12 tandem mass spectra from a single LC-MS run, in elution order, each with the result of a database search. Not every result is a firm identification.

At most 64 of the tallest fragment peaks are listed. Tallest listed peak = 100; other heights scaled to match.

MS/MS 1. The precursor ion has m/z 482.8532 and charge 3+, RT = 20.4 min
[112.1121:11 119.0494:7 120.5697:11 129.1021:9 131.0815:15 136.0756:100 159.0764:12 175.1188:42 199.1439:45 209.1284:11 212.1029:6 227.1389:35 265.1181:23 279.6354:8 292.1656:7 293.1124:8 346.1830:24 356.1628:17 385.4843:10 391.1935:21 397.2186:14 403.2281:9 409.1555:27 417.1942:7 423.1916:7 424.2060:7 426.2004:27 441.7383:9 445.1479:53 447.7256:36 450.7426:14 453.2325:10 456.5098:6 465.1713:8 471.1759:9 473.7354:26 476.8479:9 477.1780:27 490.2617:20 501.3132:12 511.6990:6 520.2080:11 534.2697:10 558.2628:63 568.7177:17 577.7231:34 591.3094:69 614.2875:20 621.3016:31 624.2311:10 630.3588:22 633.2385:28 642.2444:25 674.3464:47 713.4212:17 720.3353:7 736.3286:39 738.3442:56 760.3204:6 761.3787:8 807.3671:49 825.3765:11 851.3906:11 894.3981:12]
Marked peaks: 175.1188 (y1 +R), 346.1830 (y3 +GN), 558.2628 (y5 +PD), 279.6354 (y5^2+), 520.2080 (y9^2+), 577.7231 (y10^2+ +D), 385.4843 (y10^3+), 642.2444 (y11^2+ +E), 293.1124 (b2 +YE), 511.6990 (y9-NH3^2+), 568.7177 (y10-H2O^2+), 633.2385 (y11-H2O^2+), 265.1181 (a2), 476.8479 (precursor-H2O^3+), 477.1780 (precursor-NH3^3+), 136.0756 (Imm-Y)
What it could be:
#1 YEDQISDPDGNR with a calcium ion in place of two protons (+37.947 Da); the site is not settled: 0.90
Source protein: Chromosome condensation protein dpy-27 (dpy-27, P48996)

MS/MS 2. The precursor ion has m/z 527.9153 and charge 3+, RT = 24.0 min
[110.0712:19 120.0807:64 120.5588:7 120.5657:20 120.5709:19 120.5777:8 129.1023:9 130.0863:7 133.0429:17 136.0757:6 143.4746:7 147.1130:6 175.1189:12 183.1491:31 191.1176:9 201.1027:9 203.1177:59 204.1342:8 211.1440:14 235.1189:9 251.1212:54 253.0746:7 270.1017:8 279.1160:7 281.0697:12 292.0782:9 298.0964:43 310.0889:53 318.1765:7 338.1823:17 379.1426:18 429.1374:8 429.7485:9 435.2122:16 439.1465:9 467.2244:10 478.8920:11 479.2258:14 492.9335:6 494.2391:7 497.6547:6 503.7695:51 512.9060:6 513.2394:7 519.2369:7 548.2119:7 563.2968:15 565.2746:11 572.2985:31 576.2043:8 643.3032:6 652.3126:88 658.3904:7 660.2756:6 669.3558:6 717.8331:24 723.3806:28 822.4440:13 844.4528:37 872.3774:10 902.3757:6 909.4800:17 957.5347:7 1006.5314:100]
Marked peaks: 175.1189 (y1 +R), 338.1823 (y2 +Y), 467.2244 (y3 +E), 723.3806 (y5 +AK(+57.02)), 822.4440 (y6 +V), 909.4800 (y7 +S), 1006.5314 (y8 +P), 503.7695 (y8^2+), 572.2985 (y9^2+ +H), 652.3126 (y10^2+ +C(+57.02)), 435.2122 (y10^3+), 717.8331 (y11^2+ +M), 478.8920 (y11^3+), 279.1160 (b2 +FM), 439.1465 (b3 +C(+57.02)), 576.2043 (b4 +H), 563.2968 (y9-H2O^2+), 643.3032 (y10-H2O^2+), 251.1212 (a2), 548.2119 (a4), 235.1189 (internal HP), 270.1017 (internal C(+57.02)H-CO), 292.0782 (internal MC(+57.02)), 298.0964 (internal C(+57.02)H), 429.1374 (internal MC(+57.02)H), 669.3558 (internal PSVAK(+57.02)E), 110.0712 (Imm-H), 120.0807 (Imm-F), 133.0429 (Imm-C(cam)), 136.0757 (Imm-Y), 479.2258 (y11^3+ isotope)
What it could be:
#1 FMC(+57.02)HPSVAK(+57.02)EYR: 0.70
#2 something unlisted: 0.30

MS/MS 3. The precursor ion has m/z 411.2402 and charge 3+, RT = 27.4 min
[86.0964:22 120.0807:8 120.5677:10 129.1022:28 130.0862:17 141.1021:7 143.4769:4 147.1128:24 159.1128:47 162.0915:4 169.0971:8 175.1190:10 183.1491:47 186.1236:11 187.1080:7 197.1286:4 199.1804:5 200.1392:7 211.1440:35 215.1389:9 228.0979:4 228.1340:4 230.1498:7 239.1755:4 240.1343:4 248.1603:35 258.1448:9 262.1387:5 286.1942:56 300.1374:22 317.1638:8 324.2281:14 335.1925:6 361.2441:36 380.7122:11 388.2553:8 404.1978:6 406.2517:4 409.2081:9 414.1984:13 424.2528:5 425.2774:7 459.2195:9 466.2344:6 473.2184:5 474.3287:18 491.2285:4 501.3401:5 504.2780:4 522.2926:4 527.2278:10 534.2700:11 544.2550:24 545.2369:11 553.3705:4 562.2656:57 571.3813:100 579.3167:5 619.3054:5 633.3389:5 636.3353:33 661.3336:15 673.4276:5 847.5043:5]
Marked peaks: 147.1128 (y1 +K), 248.1603 (y2 +T), 361.2441 (y3 +I), 474.3287 (y4 +I), 571.3813 (y5 +P), 286.1942 (y5^2+), 317.1638 (b2 +MK(+57.02)), 404.1978 (b3 +S), 491.2285 (b4 +S), 562.2656 (b5 +A), 661.3336 (b6 +V), 129.1022 (y1-H2O), 130.0862 (y1-NH3), 230.1498 (y2-H2O), 553.3705 (y5-H2O), 406.2517 (y8-NH3^2+), 300.1374 (b2-NH3), 473.2184 (b4-H2O), 544.2550 (b5-H2O), 545.2369 (b5-NH3), 534.2700 (a5), 633.3389 (a6), 183.1491 (internal PI-CO), 197.1286 (internal VP), 211.1440 (internal PI), 215.1389 (internal IT), 240.1343 (internal SAV-H2O), 258.1448 (internal SAV), 324.2281 (internal PII), 425.2774 (internal PIIT), 86.0964 (Imm-L/I)
What it could be:
#1 MK(+57.02)SSAVPIITK: 0.30
#2 (+57.02)-MKSSAVPIITK: 0.30
#3 M(+57.02)KSSAVPIITK: 0.10
#4 something unlisted: 0.30
The fragments leave the site open.

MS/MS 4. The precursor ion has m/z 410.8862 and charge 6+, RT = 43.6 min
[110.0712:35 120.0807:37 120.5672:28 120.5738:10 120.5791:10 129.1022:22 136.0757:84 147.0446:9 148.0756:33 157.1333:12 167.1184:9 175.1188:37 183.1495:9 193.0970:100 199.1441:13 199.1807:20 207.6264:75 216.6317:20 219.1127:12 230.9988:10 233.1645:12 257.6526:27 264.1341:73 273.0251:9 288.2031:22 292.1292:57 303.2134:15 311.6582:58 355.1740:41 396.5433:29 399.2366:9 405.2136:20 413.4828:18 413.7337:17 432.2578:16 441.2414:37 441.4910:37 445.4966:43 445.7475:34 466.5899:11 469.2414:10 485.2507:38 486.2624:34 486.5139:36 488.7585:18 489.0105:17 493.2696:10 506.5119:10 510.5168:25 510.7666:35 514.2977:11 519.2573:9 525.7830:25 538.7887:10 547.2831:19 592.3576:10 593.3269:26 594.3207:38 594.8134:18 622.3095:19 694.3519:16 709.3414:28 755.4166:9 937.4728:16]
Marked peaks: 175.1188 (y1 +R), 303.2134 (y2 +K), 432.2578 (y3 +E), 216.6317 (y3^2+), 547.2831 (y4 +D), 694.3519 (y5 +F), 937.4728 (y7 +DK), 469.2414 (y7^2+), 525.7830 (y8^2+ +I), 396.5433 (y9^3+ +H), 466.5899 (y11^3+ +PL), 292.1292 (b2 +(+57.02)-YA), 405.2136 (b3 +L), 519.2573 (b4 +N), 207.6264 (y3-H2O^2+), 193.0970 (a1), 264.1341 (a2), 110.0712 (Imm-H), 120.0807 (Imm-F), 136.0757 (Imm-Y)
What it could be:
#1 (+57.02)-YALNYQRPPLHIDKFDEKR: 0.70
#2 something unlisted: 0.30

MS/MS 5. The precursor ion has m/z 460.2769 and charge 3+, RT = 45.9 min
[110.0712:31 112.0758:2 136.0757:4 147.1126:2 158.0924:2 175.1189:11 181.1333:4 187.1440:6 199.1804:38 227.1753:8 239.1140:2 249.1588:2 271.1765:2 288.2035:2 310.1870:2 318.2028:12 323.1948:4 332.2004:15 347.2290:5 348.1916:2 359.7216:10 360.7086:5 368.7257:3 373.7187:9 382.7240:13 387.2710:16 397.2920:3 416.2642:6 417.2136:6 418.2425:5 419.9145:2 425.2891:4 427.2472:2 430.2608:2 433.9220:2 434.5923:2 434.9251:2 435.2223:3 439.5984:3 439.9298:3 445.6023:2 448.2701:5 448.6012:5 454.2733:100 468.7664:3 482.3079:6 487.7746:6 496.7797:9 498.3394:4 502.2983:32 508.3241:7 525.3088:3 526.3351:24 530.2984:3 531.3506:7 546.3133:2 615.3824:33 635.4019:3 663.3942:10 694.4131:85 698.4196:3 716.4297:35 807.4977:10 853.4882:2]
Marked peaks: 175.1189 (y1 +R), 288.2035 (y2 +I), 387.2710 (y3 +V), 502.2983 (y4 +D), 615.3824 (y5 +L), 716.4297 (y6 +T), 853.4882 (y7 +H), 427.2472 (y7^2+), 425.2891 (b3 +(+42.01)-RLI), 526.3351 (b4 +T), 663.3942 (b5 +H), 332.2004 (b5^2+), 382.7240 (b6^2+ +T), 496.7797 (b8^2+ +LD), 546.3133 (b9^2+ +V), 158.0924 (y1-NH3), 271.1765 (y2-NH3), 698.4196 (y6-H2O), 418.2425 (y7-H2O^2+), 468.7664 (y8-H2O^2+), 525.3088 (y9-H2O^2+), 508.3241 (b4-H2O), 323.1948 (b5-H2O^2+), 373.7187 (b6-H2O^2+), 430.2608 (b7-H2O^2+), 487.7746 (b8-H2O^2+), 397.2920 (a3), 498.3394 (a4), 635.4019 (a5), 454.2733 (precursor-H2O^3+), 199.1804 (internal LI-CO), 227.1753 (internal LI), 239.1140 (internal TH), 110.0712 (Imm-H)
What it could be:
#1 (+42.01)-RLITHTLDVIR: 0.75
#2 something unlisted: 0.25

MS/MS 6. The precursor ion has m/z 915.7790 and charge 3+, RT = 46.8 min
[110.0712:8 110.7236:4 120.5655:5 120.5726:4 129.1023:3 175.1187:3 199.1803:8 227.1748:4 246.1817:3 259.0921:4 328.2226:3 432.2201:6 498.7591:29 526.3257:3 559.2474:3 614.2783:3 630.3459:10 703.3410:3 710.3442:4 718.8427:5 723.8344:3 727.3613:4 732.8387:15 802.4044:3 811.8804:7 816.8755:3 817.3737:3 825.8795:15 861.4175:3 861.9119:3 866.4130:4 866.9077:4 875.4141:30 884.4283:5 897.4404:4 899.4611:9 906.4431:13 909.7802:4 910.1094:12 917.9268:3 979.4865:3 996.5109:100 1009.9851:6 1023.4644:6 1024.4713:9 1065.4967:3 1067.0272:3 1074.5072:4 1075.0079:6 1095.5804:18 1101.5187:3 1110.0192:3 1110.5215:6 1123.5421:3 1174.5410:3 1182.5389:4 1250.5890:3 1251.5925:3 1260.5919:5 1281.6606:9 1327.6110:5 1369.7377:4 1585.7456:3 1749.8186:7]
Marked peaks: 175.1187 (y1 +R), 432.2201 (y3 +QE), 703.3410 (y6 +VGD), 802.4044 (y7 +V), 899.4611 (y8 +P), 996.5109 (y9 +P), 498.7591 (y9^2+), 1095.5804 (y10 +V), 1281.6606 (y11 +W), 1009.9851 (y18^2+), 1123.5421 (y20^2+ +NI), 259.0921 (b2 +EE), 614.2783 (b5 +IQN), 727.3613 (b6 +I), 1327.6110 (b12), 732.8387 (b13^2+ +H), 825.8795 (b14^2+ +W), 1749.8186 (b15 +V), 875.4141 (b15^2+), 979.4865 (y9-NH3), 723.8344 (b13-H2O^2+), 816.8755 (b14-H2O^2+), 817.3737 (b14-NH3^2+), 866.4130 (b15-H2O^2+), 866.9077 (b15-NH3^2+), 909.7802 (precursor-H2O^3+), 910.1094 (precursor-NH3^3+), 110.0712 (Imm-H)
What it could be:
#1 EEIQNIGKN(+0.98)DNAHWVPPVVGDQER: 0.50
#2 EEIQNIGKNDN(+0.98)AHWVPPVVGDQER: 0.45
The fragments leave the site open.
Source protein: Condensin complex subunit dpy-26 (dpy-26, G5EGE9)

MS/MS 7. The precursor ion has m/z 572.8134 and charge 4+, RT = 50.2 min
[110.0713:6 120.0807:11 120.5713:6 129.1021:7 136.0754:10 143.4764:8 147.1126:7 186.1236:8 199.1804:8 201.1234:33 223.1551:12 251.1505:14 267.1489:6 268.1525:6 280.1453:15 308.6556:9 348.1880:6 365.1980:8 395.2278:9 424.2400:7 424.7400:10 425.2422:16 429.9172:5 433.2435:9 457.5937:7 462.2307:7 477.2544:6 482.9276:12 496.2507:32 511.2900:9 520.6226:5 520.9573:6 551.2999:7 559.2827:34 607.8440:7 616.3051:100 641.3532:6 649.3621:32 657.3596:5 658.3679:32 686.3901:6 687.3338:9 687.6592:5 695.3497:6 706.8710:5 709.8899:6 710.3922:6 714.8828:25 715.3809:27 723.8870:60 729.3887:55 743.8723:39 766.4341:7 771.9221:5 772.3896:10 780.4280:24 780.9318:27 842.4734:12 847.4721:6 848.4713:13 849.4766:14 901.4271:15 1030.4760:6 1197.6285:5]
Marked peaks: none made
What it could be: no peptide assigned

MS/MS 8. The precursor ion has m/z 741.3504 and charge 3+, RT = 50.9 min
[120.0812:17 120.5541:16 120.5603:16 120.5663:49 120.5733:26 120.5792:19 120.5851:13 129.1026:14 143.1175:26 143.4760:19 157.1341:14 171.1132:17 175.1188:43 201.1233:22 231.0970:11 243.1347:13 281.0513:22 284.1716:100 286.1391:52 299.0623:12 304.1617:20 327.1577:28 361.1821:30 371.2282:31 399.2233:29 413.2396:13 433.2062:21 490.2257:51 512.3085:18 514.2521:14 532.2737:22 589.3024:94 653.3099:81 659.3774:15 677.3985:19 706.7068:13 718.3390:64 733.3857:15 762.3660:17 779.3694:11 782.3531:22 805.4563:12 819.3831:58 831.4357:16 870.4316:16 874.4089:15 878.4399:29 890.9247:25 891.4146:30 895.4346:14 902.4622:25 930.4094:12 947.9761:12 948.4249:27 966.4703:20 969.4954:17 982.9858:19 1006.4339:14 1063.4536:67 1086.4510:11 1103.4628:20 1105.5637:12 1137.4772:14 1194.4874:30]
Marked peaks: 175.1188 (y1 +R), 304.1617 (y2 +E), 433.2062 (y3 +E), 532.2737 (y4 +V), 171.1132 (b2 +VA), 286.1391 (b3 +D), 399.2233 (b4 +I), 512.3085 (b5 +L), 659.3774 (b6 +F), 902.4622 (b8 +NE), 895.4346 (b15^2+), 143.1175 (a2), 371.2282 (a4), 413.2396 (internal ADIL), 120.0812 (Imm-F)
What it could be:
#1 VADILFNEQMDEREVEER: 0.75
#2 something unlisted: 0.25

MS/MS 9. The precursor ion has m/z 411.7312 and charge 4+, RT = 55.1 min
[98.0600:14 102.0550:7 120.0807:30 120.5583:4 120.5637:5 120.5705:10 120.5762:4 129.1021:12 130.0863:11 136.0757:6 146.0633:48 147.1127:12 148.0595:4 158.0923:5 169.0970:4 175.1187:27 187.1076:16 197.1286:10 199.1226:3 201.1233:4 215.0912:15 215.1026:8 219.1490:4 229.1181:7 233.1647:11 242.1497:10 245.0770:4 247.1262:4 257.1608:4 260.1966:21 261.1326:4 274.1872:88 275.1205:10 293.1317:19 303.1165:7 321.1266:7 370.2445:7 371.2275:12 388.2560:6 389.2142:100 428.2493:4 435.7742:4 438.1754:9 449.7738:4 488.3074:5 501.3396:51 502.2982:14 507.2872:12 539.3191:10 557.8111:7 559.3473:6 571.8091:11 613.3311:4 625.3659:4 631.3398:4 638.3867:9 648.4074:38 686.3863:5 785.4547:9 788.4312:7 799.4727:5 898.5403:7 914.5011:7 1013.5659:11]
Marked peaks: 175.1187 (y1 +R), 274.1872 (y2 +V), 389.2142 (y3 +D), 502.2982 (y4 +I), 631.3398 (y5 +E), 215.1026 (b2 +VD), 686.3863 (b6), 785.4547 (b7 +V), 898.5403 (b8 +L), 449.7738 (b8^2+), 1013.5659 (b9 +D), 507.2872 (b9^2+), 571.8091 (b10^2+ +E), 158.0923 (y1-NH3), 257.1608 (y2-NH3), 613.3311 (y5-H2O), 187.1076 (a2), 102.0550 (Imm-E)
What it could be:
#1 VDLMKVVLDEIDVR: 0.75
#2 something unlisted: 0.25

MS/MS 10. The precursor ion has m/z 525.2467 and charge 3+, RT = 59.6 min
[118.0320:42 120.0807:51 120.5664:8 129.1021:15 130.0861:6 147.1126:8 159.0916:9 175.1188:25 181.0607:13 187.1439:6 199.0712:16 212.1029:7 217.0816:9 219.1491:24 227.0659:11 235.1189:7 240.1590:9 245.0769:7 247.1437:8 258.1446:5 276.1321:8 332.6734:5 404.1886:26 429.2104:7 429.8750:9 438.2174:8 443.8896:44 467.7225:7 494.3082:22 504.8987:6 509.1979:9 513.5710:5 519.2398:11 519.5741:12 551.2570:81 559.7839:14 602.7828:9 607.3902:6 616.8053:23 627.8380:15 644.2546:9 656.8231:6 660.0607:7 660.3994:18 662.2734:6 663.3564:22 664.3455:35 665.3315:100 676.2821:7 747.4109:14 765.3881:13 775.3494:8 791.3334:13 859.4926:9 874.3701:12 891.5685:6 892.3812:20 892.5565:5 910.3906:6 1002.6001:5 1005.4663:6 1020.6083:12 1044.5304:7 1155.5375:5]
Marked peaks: none made
What it could be: none found

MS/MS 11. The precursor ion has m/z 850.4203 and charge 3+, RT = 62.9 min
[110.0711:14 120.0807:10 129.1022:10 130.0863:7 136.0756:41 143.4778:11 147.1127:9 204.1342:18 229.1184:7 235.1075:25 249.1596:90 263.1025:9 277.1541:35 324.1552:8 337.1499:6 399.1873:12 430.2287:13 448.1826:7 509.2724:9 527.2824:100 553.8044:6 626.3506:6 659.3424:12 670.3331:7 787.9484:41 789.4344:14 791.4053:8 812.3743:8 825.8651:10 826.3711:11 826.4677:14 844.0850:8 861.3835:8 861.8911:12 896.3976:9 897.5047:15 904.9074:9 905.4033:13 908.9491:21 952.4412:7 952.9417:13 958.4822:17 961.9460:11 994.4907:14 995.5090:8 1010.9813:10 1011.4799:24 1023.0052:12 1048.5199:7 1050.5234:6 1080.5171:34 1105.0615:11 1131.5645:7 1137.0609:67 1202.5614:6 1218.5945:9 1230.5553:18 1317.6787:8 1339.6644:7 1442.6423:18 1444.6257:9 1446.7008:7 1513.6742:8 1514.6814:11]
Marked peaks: 147.1127 (y1 +K), 1131.5645 (y10), 1446.7008 (y13 +DLS), 908.9491 (y17^2+), 958.4822 (y18^2+ +V), 1023.0052 (y19^2+ +E), 1080.5171 (y20^2+ +D), 1137.0609 (y21^2+ +L), 277.1541 (b2 +YI), 1218.5945 (b11), 129.1022 (y1-H2O), 130.0863 (y1-NH3), 1048.5199 (y20-CH4SO^2+), 1105.0615 (y21-CH4SO^2+), 249.1596 (a2), 110.0711 (Imm-H), 136.0756 (Imm-Y)
What it could be:
#1 YILDEVDAALDLSHTANIGM(+15.99)MIK: 0.55
#2 YILDEVDAALDLSHTANIGMM(+15.99)IK: 0.35
The fragments leave the site open.
Source protein: Mitotic chromosome and X-chromosome-associated protein mix-1 (mix-1, Q09591)

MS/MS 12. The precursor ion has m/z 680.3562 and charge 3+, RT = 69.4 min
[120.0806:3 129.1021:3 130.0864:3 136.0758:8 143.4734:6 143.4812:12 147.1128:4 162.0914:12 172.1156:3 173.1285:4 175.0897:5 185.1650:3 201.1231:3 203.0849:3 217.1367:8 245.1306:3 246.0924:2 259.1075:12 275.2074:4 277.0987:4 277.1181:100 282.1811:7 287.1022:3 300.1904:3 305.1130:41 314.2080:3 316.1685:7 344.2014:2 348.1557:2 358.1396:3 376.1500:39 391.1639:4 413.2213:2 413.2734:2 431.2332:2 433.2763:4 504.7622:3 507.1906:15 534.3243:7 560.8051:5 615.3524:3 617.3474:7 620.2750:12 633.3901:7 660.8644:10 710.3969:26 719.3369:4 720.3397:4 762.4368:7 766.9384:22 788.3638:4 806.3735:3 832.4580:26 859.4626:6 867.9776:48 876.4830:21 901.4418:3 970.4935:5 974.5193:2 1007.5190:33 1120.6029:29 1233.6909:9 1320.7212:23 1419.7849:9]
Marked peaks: 147.1128 (y1 +K), 275.2074 (y2 +K), 433.2763 (y4 +SA), 534.3243 (y5 +T), 633.3901 (y6 +V), 762.4368 (y7 +E), 876.4830 (y8 +N), 1007.5190 (y9 +M), 1120.6029 (y10 +L), 560.8051 (y10^2+), 1233.6909 (y11 +L), 617.3474 (y11^2+), 1320.7212 (y12 +S), 660.8644 (y12^2+), 1419.7849 (y13 +V), 710.3969 (y13^2+), 766.9384 (y14^2+ +I), 832.4580 (y15^2+ +M), 867.9776 (y16^2+ +A), 305.1130 (b2 +(+26.02)-DY), 376.1500 (b3 +A), 507.1906 (b4 +M), 620.2750 (b5 +I), 719.3369 (b6 +V), 806.3735 (b7 +S), 129.1021 (y1-H2O), 130.0864 (y1-NH3), 287.1022 (b2-H2O), 358.1396 (b3-H2O), 788.3638 (b7-H2O), 901.4418 (b8-H2O), 277.1181 (a2), 348.1557 (a3), 173.1285 (internal SL-CO), 175.0897 (internal AM-CO), 201.1231 (internal SL), 203.0849 (internal AM), 217.1367 (internal MI-CO), 245.1306 (internal MI), 246.0924 (internal MN), 282.1811 (internal IVS-H2O), 300.1904 (internal IVS), 314.2080 (internal SLL), 316.1685 (internal AMI), 344.2014 (internal MIV), 413.2734 (internal IVSL), 431.2332 (internal MIVS), 136.0758 (Imm-Y)
What it could be:
#1 (+26.02)-DYAMIVSLLMNEVTSAKK: 0.85
#2 something unlisted: 0.15
Precursor mass error: -0.5 ppm; Intensity explained: 88%; Source protein: Chromosome condensation protein dpy-27 (dpy-27, P48996); Stretches of unproven order: D1-Y2, S15-A16

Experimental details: The analysed material came from Caenorhabditis elegans. Recombinant proteins cross-linked with 0.5 mM BS3, cross-linked bands excised from SDS-PAGE, in-gel trypsin digest; Vanquish Neo with 50 cm µPAC Neo column, 60 min gradient; Orbitrap Ascend DDA, stepped HCD. Sample details: treatment: BS3 cross-linking; dose: 0.5 mM BS3; extract: in-gel trypsin digest of cross-linked bands. The proteins were cleaved with trypsin. Mass spectrometer: Orbitrap Ascend.